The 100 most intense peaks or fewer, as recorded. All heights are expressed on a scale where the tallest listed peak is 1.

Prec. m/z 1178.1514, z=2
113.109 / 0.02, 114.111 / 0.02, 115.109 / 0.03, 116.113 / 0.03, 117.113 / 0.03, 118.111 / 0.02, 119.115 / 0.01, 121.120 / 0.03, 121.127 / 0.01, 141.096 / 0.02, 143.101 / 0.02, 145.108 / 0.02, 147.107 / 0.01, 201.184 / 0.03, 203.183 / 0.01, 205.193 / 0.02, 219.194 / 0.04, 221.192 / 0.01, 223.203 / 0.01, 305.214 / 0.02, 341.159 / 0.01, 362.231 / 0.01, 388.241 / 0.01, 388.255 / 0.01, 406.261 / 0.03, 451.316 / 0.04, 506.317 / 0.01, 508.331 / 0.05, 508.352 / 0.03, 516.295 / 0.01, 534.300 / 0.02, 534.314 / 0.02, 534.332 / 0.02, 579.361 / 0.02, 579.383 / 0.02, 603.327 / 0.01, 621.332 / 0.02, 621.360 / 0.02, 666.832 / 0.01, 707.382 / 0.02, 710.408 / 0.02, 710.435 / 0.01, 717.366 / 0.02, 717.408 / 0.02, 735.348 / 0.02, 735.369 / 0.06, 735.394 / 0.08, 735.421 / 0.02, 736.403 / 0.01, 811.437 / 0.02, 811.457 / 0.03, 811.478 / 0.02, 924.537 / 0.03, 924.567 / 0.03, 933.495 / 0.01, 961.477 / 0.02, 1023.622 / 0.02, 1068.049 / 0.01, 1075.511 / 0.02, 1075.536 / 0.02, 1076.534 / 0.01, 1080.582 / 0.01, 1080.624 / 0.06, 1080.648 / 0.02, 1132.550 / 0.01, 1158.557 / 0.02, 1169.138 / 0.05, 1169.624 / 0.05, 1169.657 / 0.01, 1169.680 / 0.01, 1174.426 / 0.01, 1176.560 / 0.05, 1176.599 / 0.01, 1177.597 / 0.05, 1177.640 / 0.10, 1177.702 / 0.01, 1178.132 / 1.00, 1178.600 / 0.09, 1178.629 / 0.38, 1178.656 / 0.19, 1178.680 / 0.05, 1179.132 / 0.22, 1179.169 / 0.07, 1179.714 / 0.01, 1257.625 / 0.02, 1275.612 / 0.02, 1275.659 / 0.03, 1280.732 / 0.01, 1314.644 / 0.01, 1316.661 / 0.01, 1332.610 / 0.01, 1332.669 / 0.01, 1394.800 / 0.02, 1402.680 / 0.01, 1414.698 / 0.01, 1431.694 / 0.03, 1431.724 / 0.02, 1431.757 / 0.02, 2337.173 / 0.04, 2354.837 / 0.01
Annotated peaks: {"451.316": "y1 +K(itraq8)", "508.331": "y2 +G", "579.383": "y3 +A", "710.408": "y4 +M", "811.457": "y5 +T", "924.537": "y6 +L", "1023.622": "y7 +V", "1080.648": "y8 +G", "1280.732": "y10 +TV", "1394.800": "y11 +N", "406.261": "b1 +(itraq8)-T", "534.314": "b2 +Q", "621.360": "b3 +S", "735.394": "b4 +N", "961.477": "b6 +PE", "1075.536": "b7 +N", "1275.659": "b9 +TV", "1332.669": "b10 +G", "1431.724": "b11 +V", "1158.557": "b8-H2O", "1257.625": "b9-H2O", "1314.644": "b10-H2O", "1414.698": "b11-NH3", "506.317": "a2", "933.495": "a6", "1169.138": "p-H2O^2", "1169.624": "p-NH3^2", "305.214": "intact tag", "113.109": "reporter ion", "114.111": "reporter ion", "115.109": "reporter ion", "116.113": "reporter ion", "117.113": "reporter ion", "118.111": "reporter ion", "119.115": "reporter ion", "121.120": "reporter ion", "736.403": "b4 iso1", "1076.534": "b7 iso1"}
Possible identities:
1. (itraq8)-TQSNPENTVGVLTMAGK(itraq8), probability 99%
Chemical formula: C86[13C]14H171N27[15N]2O33S
Mass error: +6.7 ppm
Intensity explained: 22%
Bond coverage: 14 of 16
From protein: 26S proteasome non-ATPase regulatory subunit 4 homolog (Ahy_A01g003961, A0A445EUE2)
Position in protein: 41-57
Observed mass: 2354.288 Da
Stretches of unproven order: P5-E6, T8-V9

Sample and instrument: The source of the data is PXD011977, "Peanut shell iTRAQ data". The specimen is from Arachis hypogaea. Experimental condition: run type: fraction series; material: shell; extract: high-pH reversed-phase peptide fraction; itraq channels: mixed treatment conditions. Protein cleavage by trypsin. Recorded on TripleTOF 5600.